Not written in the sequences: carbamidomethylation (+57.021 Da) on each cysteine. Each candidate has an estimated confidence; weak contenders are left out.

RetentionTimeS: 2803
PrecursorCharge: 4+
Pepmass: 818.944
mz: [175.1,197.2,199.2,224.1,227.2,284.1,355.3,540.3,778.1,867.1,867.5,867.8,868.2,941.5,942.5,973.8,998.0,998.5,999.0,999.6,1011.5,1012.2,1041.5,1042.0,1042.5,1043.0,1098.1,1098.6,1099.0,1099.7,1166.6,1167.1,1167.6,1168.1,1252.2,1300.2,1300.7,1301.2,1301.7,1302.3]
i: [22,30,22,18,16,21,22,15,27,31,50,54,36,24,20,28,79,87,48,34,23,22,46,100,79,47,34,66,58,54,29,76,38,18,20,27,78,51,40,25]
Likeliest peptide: KLISTMPGIHLSPEQQQQQLQSLREQVR
How sure: highly likely, 90%
Modified residues: none
Calculated monoisotopic mass: 3271.7459 Da
Backbone bonds with an ion: 8 of 27
Source protein: Mediator of RNA polymerase II transcription subunit 9 (MED9, Q9NWA0)
Protein positions: 99-126
Precursor neutral mass: 3271.747 Da
Assignments:
175.1 y_1
224.1 b_2-H2O
355.3 b_3
778.1 y_19+++
867.5 y_22+++
941.5 b_9
973.8 y_25+++
998.0 y_16++
1011.5 y_26+++
1042.0 y_17++
1098.1 y_18++
1166.6 y_19++
1300.7 y_22++

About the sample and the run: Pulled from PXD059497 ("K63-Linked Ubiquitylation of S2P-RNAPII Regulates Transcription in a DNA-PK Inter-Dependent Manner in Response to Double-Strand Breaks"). The sample analysed here came from Homo sapiens. Experimental condition: strain: U2OS; material: cell lysate immunoprecipitate; treatment: neocarzinostatin; time: 30 min; antibody: S2P-RNAPII; extract: immunoprecipitation, on-bead digestion. Digestion enzyme: trypsin. Which instrument and fragmentation? Orbitrap Fusion Lumos and HCD. Low-resolution MS/MS; allow 0.5 m/z on fragment masses.